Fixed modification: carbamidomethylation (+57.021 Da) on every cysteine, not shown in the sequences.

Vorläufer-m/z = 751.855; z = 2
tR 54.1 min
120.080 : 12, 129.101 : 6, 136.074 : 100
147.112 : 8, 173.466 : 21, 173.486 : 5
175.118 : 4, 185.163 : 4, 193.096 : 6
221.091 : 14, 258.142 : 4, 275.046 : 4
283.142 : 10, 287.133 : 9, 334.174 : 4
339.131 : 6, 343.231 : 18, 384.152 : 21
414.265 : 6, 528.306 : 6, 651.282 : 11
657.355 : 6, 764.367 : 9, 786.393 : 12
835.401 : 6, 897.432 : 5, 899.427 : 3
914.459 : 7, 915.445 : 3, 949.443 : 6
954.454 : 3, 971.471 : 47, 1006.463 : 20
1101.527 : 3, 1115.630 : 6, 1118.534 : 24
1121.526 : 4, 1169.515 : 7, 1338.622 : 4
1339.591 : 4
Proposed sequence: LGYYGNALTQSCR (confident)
Mods: only the fixed ones
Calculated mass: 1501.6984 Da
Bond coverage: 7 of 12
Peaks accounted for: y1 = 175.118; y5 = 651.282; y6 = 764.367; y7 = 835.401; y8 = 949.443; y9 = 1006.463; y10 = 1169.515; b3 = 334.174; Y immonium = 136.074
Looks chimeric with: YGYFGQEENAPVK/2 at m/z 751.35, with y1 = 147.112; b2 = 221.091; y3 = 343.231; b3 = 384.152; y4 = 414.265; y5 = 528.306; y6 = 657.355; y7 = 786.393; y9 = 971.471; y10 = 1118.534; y12 = 1338.622

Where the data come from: The origin of the sample is Labeo rohita. Sample conditions: material: intestine tissue; treatment: vehicle (PBS injection); time: 48 hours post infection. Proteins were cut into peptides with trypsin. The mass spectrometer used was Orbitrap Fusion, with HCD as the fragmentation method.